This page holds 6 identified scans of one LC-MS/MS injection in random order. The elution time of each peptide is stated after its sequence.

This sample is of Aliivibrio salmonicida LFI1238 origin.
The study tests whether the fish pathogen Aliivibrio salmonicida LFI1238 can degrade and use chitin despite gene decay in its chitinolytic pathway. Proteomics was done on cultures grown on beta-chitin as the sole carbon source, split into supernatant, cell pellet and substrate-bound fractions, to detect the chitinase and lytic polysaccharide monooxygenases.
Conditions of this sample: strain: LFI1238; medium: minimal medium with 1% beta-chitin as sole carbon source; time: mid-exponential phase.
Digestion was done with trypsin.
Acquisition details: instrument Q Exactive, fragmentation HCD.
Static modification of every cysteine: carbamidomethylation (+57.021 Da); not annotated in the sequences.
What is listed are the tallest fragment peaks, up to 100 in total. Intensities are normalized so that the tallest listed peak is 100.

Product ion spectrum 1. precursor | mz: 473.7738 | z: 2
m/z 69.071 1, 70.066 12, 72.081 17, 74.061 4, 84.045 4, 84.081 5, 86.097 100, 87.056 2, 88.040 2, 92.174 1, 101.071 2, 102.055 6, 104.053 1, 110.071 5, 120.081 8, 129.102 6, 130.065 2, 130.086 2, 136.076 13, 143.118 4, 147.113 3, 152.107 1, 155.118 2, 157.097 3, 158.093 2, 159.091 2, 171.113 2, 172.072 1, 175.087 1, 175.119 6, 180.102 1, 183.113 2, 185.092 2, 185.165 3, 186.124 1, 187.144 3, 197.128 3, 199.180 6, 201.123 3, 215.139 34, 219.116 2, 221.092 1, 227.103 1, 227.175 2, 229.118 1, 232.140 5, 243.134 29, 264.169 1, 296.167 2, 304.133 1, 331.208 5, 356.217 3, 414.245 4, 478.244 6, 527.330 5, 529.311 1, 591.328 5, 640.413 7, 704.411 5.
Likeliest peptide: LELLM[Oxidation]VGR [99%]
Assigned peaks: y1 = 175.119 | y2 = 232.140 | y3 = 331.208 | y4 = 478.244 | y5 = 591.328 | y5++ = 296.167 | y6 = 704.411 | b2 = 243.134 | b3 = 356.217 | y1-NH3 = 158.093 | y4-CH4SO = 414.245 | y5-CH4SO = 527.330 | y5-CH4SO++ = 264.169 | y6-CH4SO = 640.413 | a2 = 215.139 | internal VG-CO = 129.102 | internal VG = 157.097 | internal LL-CO = 199.180 | internal LL = 227.175 | internal M[Oxidation]VG = 304.133 | imm(V) = 72.081 | imm(E-H2O) = 84.045 | imm(L/I) = 86.097 | imm(E) = 102.055 | imm(M) = 104.053
RT (min): 32.5

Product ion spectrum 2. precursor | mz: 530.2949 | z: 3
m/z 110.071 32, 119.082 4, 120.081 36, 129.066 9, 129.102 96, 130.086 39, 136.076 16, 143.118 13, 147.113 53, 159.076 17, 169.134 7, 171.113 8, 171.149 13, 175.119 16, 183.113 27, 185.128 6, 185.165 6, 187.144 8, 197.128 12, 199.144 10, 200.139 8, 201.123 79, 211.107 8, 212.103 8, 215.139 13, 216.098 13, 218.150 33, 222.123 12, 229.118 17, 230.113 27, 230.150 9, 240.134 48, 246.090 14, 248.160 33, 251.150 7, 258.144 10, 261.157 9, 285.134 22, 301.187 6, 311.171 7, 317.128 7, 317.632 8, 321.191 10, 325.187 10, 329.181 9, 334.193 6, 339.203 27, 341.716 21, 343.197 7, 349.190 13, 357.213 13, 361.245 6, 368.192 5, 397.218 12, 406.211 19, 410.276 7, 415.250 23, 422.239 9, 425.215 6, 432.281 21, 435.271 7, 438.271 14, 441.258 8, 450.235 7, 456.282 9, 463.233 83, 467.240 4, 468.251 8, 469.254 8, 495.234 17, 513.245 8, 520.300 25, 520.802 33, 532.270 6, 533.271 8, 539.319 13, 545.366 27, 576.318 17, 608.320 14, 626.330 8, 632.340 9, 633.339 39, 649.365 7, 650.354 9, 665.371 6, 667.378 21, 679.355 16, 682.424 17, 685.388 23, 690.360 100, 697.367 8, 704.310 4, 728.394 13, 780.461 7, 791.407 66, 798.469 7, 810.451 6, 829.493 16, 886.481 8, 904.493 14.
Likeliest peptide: EKVVTQLTGGLGGMAK [99%]
Assigned peaks: y1 = 147.113 | y2 = 218.150 | y3 = 349.190 | y4 = 406.211 | y5 = 463.233 | y6 = 576.318 | y7 = 633.339 | y8 = 690.360 | y9 = 791.407 | y10 = 904.493 | b2 = 258.144 | b3 = 357.213 | b4 = 456.282 | b6 = 685.388 | b6++ = 343.197 | b7 = 798.469 | y1-H2O = 129.102 | y1-NH3 = 130.086 | y2-H2O = 200.139 | y2-NH3 = 201.123 | y10-H2O = 886.481 | y13-NH3++ = 608.320 | b2-H2O = 240.134 | b3-H2O = 339.203 | b4-H2O = 438.271 | b5-H2O = 539.319 | b6-H2O = 667.378 | b6-H2O++ = 334.193 | b7-H2O = 780.461 | b8-H2O++ = 441.258 | a2 = 230.150 | internal GL-CO = 143.118 | internal TG = 159.076 | internal GL = 171.113 | internal VV-CO = 171.149 | internal LT-CO = 187.144 | internal LT-H2O = 197.128 | internal VV = 199.144 | internal TQ-H2O = 212.103 | internal LT = 215.139 | internal TGG = 216.098 | internal TQ = 230.113 | internal GGM = 246.090 | internal VTQ-H2O = 311.171 | internal GGMA = 317.128 | internal VTQ = 329.181
Apparently also in the isolation window: EVFHIALTK/2 at m/z 529.31, with b2 = 229.118 | y2 = 248.160 | y3 = 361.245 | y4 = 432.281 | b4 = 513.245 | y5 = 545.366 | b5 = 626.330 | y6 = 682.424 | b6 = 697.367 | b7 = 810.451 | y7 = 829.493
RT (min): 26.3

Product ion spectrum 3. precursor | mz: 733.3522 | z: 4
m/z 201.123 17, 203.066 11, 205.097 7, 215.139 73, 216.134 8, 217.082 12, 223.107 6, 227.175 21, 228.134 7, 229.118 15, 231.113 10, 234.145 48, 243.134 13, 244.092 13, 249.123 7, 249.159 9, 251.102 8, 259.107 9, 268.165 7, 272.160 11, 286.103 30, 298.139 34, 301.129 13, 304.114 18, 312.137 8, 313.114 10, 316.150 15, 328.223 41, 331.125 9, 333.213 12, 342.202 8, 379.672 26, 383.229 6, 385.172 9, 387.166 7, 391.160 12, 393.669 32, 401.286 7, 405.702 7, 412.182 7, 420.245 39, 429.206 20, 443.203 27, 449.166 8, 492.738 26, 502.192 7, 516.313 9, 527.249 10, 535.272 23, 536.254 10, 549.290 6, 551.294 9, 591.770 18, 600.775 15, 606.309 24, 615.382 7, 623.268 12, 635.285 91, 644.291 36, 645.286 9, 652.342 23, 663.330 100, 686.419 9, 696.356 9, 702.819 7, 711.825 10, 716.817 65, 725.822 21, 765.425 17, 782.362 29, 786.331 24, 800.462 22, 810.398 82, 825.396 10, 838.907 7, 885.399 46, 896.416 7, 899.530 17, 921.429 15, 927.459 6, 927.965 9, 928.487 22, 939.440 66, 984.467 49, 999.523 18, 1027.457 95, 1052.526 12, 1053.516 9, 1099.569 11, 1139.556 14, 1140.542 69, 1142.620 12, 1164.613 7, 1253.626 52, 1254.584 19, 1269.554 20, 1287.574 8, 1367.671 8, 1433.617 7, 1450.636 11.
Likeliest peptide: YHAHNYVVSESYILDSLEFGADSVSK [99%]
Assigned peaks: y2 = 234.145 | y3 = 333.213 | y4 = 420.245 | y5 = 535.272 | y6 = 606.309 | y7 = 663.330 | y8 = 810.398 | y8++ = 405.702 | y9 = 939.440 | y10 = 1052.526 | y11 = 1139.556 | y12 = 1254.584 | y13 = 1367.671 | b2 = 301.129 | b5 = 623.268 | b5++ = 312.137 | b6 = 786.331 | b6++ = 393.669 | b7 = 885.399 | b7++ = 443.203 | b8 = 984.467 | b8++ = 492.738 | b9++ = 536.254 | b10++ = 600.775 | b11 = 1287.574 | b11++ = 644.291 | b12 = 1450.636 | b12++ = 725.822 | b13++ = 782.362 | b14++ = 838.907 | b15++ = 896.416 | y2-H2O = 216.134 | y9-H2O = 921.429 | b9-H2O++ = 527.249 | b10-H2O++ = 591.770 | b11-H2O = 1269.554 | b11-H2O++ = 635.285 | b12-NH3 = 1433.617 | b12-H2O++ = 716.817 | internal SL = 201.123 | internal DS = 203.066 | internal FG = 205.097 | internal LE-CO = 215.139 | internal SE = 217.082 | internal SY-CO = 223.107 | internal IL = 227.175 | internal LD = 229.118 | internal LE = 243.134 | internal GAD = 244.092 | internal SY = 251.102 | internal SES-H2O = 286.103 | internal VSE-H2O = 298.139 | internal SES = 304.114 | internal VSE = 316.150 | internal GADS = 331.125 | internal ILD = 342.202 | internal FGAD = 391.160
RT (min): 45.8

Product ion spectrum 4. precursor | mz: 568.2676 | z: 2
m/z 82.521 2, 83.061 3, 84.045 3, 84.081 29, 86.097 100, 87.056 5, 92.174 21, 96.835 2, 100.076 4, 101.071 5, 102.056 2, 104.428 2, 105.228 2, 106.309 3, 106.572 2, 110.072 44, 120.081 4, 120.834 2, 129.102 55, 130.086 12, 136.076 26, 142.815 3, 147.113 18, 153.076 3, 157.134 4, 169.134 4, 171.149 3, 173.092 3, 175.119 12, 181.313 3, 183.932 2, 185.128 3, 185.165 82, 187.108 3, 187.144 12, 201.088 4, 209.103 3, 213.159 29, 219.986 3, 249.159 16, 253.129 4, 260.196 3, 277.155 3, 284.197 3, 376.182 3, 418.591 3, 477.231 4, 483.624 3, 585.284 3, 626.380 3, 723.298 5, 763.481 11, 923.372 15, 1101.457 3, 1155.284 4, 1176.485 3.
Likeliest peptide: VIAEMDTNDK [99%]
Assigned peaks: y1 = 147.113 | y3 = 376.182 | y4 = 477.231 | y6 = 723.298 | y8 = 923.372 | b2 = 213.159 | b3 = 284.197 | y1-H2O = 129.102 | y1-NH3 = 130.086 | a2 = 185.165 | internal IA-CO = 157.134 | internal AE-CO = 173.092 | internal IA = 185.128 | internal AE = 201.088 | imm(E-H2O) = 84.045 | imm(K-NH3) = 84.081 | imm(L/I) = 86.097 | imm(N) = 87.056 | imm(E) = 102.056
RT (min): 16.0

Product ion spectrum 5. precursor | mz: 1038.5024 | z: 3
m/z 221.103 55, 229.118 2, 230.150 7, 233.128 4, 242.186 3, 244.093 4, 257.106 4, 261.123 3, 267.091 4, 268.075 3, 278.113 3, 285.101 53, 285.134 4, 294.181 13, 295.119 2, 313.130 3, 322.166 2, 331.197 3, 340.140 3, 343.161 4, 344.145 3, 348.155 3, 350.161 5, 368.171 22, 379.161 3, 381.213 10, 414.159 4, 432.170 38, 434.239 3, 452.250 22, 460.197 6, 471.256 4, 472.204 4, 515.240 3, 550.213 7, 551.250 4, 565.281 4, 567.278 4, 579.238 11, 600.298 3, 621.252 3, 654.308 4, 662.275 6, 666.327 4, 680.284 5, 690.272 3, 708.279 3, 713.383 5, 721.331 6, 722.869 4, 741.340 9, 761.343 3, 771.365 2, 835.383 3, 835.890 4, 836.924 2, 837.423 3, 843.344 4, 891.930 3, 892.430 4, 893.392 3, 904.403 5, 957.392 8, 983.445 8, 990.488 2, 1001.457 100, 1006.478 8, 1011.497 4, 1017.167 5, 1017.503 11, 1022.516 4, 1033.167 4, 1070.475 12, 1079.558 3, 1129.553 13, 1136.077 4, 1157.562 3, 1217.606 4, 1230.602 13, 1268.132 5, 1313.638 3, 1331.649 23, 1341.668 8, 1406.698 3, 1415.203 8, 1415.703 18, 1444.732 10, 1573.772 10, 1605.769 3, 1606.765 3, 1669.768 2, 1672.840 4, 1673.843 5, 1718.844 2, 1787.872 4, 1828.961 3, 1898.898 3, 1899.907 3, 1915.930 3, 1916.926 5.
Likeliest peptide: M[Oxidation]HFFTYNLKQDVEITTKPYSSDASFK [99%]
Assigned peaks: y2 = 294.181 | y3 = 381.213 | y4 = 452.250 | y5 = 567.278 | y6 = 654.308 | y7 = 741.340 | y8 = 904.403 | y9 = 1001.457 | y10 = 1129.553 | y10++ = 565.281 | y11 = 1230.602 | y12 = 1331.649 | y12++ = 666.327 | y13 = 1444.732 | y13++ = 722.869 | y14 = 1573.772 | y15 = 1672.840 | y15++ = 836.924 | y16 = 1787.872 | y17 = 1915.930 | y18++ = 1022.516 | y20++ = 1136.077 | y21++ = 1217.606 | y22++ = 1268.132 | y23++ = 1341.668 | y24++ = 1415.203 | b2 = 285.101 | b3 = 432.170 | b4 = 579.238 | b5 = 680.284 | b6 = 843.344 | b7 = 957.392 | b8 = 1070.475 | b11++ = 721.331 | b13 = 1669.768 | b13++ = 835.383 | b14++ = 891.930 | y4-H2O = 434.239 | y9-H2O = 983.445 | y12-H2O = 1313.638 | y17-NH3 = 1898.898 | y24-NH3++ = 1406.698 | b2-CH4SO = 221.103 | b2-H2O = 267.091 | b3-CH4SO = 368.171 | b3-H2O = 414.159 | b4-CH4SO = 515.240 | b5-H2O = 662.275 | b7-CH4SO = 893.392 | b8-CH4SO = 1006.478 | b13-CH4SO = 1605.769 | b14-CH4SO = 1718.844 | a2 = 257.106 | precursor-CH4SO+++ = 1017.167 | internal VE = 229.118 | internal TK = 230.150 | internal PY-CO = 233.128 | internal LK = 242.186 | internal QD = 244.093 | internal PY = 261.123 | internal YN = 278.113 | internal HF = 285.134 | internal TTK = 331.197 | internal QDV = 343.161 | internal DVE = 344.145 | internal PYS = 348.155 | internal TYN = 379.161 | internal KQDV = 471.256 | internal QDVE = 472.204 | internal PYSSD = 550.213 | internal PYSSDA = 621.252 | b13++ isotope = 835.890 | y15++ isotope = 837.423 | b14++ isotope = 892.430 | precursor-CH4SO+++ isotope = 1017.503 | y24++ isotope = 1415.703 | b13-CH4SO isotope = 1606.765 | y15 isotope = 1673.843 | y17-NH3 isotope = 1899.907 | y17 isotope = 1916.926
RT (min): 34.3

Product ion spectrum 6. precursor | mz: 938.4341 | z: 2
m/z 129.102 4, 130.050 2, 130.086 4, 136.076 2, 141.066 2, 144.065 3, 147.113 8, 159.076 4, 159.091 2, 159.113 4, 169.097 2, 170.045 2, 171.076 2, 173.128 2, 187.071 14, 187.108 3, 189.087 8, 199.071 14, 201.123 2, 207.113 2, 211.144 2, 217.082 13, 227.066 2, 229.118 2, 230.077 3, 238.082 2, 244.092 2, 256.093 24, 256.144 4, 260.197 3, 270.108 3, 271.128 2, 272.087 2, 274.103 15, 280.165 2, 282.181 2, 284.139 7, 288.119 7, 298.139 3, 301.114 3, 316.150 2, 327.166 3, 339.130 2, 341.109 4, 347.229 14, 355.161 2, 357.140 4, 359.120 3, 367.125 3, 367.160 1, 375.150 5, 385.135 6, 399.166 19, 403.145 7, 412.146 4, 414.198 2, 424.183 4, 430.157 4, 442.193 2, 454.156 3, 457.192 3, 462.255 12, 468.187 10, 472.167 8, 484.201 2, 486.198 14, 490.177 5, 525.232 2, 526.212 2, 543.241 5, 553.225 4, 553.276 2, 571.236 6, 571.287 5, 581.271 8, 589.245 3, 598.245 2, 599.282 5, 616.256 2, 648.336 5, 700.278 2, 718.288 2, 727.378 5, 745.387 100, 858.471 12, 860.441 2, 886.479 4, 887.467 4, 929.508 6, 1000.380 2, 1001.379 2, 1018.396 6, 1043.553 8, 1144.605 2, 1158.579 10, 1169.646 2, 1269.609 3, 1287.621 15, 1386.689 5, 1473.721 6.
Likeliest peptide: DTGESVEDNALPWDSIK [99%]
Assigned peaks: y1 = 147.113 | y2 = 260.197 | y3 = 347.229 | y4 = 462.255 | y5 = 648.336 | y6 = 745.387 | y7 = 858.471 | y8 = 929.508 | y9 = 1043.553 | y10 = 1158.579 | y11 = 1287.621 | y12 = 1386.689 | y13 = 1473.721 | b2 = 217.082 | b3 = 274.103 | b4 = 403.145 | b5 = 490.177 | b6 = 589.245 | b7 = 718.288 | b10 = 1018.396 | y1-H2O = 129.102 | y1-NH3 = 130.086 | y6-H2O = 727.378 | y11-H2O = 1269.609 | b2-H2O = 199.071 | b3-H2O = 256.093 | b4-H2O = 385.135 | b5-H2O = 472.167 | b6-H2O = 571.236 | b7-H2O = 700.278 | b10-H2O = 1000.380 | a2 = 189.087 | a4 = 375.150 | internal TG-H2O = 141.066 | internal TG = 159.076 | internal SV-CO = 159.113 | internal SV-H2O = 169.097 | internal SI-CO = 173.128 | internal GE = 187.071 | internal SV = 187.108 | internal SI = 201.123 | internal LP = 211.144 | internal VE = 229.118 | internal DN = 230.077 | internal PW-CO = 256.144 | internal TGE-H2O = 270.108 | internal ALP = 282.181 | internal PW = 284.139 | internal TGE = 288.119 | internal ESV-H2O = 298.139 | internal DNA = 301.114 | internal ESV = 316.150 | internal EDN-H2O = 341.109 | internal EDN = 359.120 | internal PWD = 399.166 | internal DNAL = 414.198 | internal EDNA = 430.157 | internal PWDS = 486.198 | internal PWDSI = 599.282 | imm(W) = 159.091
RT (min): 46.4